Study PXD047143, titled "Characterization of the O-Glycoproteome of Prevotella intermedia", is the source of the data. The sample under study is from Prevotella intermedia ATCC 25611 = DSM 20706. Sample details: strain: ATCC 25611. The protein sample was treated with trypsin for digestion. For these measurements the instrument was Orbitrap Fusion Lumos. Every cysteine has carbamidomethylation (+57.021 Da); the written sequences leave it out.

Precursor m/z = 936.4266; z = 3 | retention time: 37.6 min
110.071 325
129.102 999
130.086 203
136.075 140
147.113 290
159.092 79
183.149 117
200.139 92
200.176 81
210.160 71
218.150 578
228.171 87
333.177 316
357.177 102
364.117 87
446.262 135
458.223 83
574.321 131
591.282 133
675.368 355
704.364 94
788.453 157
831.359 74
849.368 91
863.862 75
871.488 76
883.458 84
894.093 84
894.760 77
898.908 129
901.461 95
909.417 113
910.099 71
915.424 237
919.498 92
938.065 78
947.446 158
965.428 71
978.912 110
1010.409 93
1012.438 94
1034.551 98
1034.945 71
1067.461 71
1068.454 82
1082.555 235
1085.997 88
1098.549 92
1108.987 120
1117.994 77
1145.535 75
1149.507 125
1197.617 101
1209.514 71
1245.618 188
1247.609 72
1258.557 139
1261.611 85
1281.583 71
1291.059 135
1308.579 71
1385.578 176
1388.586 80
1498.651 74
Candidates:
1) KVM(ox)SELQDM(ox)DESHYYMITQLDAK	0.99
Modified residues: oxidation on M3 and oxidation on M9; Calculated monoisotopic mass: 2806.2500 Da; Precursor error: +2.8 ppm; Intensity explained: 62%; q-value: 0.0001
Assigned peaks: y1-H2O = 129.102; y2 = 218.150; y6 = 675.368; H immonium = 110.071; y3 = 333.177; y1 = 147.113; y9 = 1082.555; y1-NH3 = 130.086; y10 = 1245.618; b8 = 947.446; y7 = 788.453; Y immonium = 136.075; y4 = 446.262; b5 = 591.282; y5 = 574.321; y18 2+ = 1108.987; internal LQD = 357.177; b6 = 704.364; b16 2+ = 1010.409; y8 = 919.498; y2-H2O = 200.139; b2 = 228.171; internal M(ox)SE = 364.117; b8-CH4SO = 883.458; internal SELQ = 458.223; a2 = 200.176; b13-CH4SO = 1498.651; b2-H2O = 210.160; b10 = 1209.514